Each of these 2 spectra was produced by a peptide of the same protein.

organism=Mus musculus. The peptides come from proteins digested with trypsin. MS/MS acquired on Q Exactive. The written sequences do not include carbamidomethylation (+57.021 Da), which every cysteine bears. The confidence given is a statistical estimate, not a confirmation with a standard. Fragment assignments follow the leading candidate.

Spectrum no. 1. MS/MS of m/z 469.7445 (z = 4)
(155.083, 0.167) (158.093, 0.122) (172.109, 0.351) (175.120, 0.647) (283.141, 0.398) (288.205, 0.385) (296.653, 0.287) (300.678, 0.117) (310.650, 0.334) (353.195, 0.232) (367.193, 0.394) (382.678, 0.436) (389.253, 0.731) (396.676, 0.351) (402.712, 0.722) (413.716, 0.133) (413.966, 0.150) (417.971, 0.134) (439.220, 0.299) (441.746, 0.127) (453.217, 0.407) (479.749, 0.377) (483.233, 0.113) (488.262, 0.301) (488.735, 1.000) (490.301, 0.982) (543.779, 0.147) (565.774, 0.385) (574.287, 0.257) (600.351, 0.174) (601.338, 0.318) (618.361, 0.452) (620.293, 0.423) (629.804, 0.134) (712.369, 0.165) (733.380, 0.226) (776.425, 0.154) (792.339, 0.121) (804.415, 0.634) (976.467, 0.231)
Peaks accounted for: 175.120 y1 +R, 288.205 y2 +L, 389.253 y3 +T, 490.301 y4 +T, 618.361 y5 +Q, 792.339 b7, 396.676 b7++, 453.217 b8++ +L, 976.467 b9 +A, 488.735 b9++, 565.774 b11++ +PG, 629.804 b12++ +Q, 158.093 y1-NH3, 600.351 y5-H2O, 601.338 y5-NH3, 300.678 y5-H2O++, 441.746 y8-H2O++, 155.083 int. PG, 283.141 int. PGQ, 483.233 int. PRDN, 620.293 int. PRDNH, 733.380 int. PRDNHL
Candidates:
1) GDPRDNHLAPGQQTTLR, 99%

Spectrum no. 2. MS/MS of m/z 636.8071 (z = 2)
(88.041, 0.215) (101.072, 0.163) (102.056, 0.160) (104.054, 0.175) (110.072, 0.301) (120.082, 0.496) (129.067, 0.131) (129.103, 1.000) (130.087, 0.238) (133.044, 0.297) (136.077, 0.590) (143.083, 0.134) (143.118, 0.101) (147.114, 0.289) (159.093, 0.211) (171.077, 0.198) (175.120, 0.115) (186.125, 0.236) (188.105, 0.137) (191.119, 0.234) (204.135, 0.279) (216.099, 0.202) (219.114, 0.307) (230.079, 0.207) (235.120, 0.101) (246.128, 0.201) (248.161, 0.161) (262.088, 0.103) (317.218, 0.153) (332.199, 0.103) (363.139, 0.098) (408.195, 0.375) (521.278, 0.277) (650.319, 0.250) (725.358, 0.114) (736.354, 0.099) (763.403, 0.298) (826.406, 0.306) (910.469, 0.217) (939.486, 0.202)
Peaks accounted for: 147.114 y1 +K, 248.161 y2 +T, 408.195 y3 +C, 521.278 y4 +I, 650.319 y5 +E, 763.403 y6 +L, 910.469 y7 +F, 216.099 b2 +NT, 363.139 b3 +M[Oxidation], 129.103 y1-H2O, 130.087 y1-NH3, 188.105 a2, 102.056 imm E, 104.054 imm M, 120.082 imm F, 133.044 imm C(cam)
Candidates:
1) NTM[Oxidation]FLEICTK, 99%

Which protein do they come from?
Complement C3 (C3, P01027).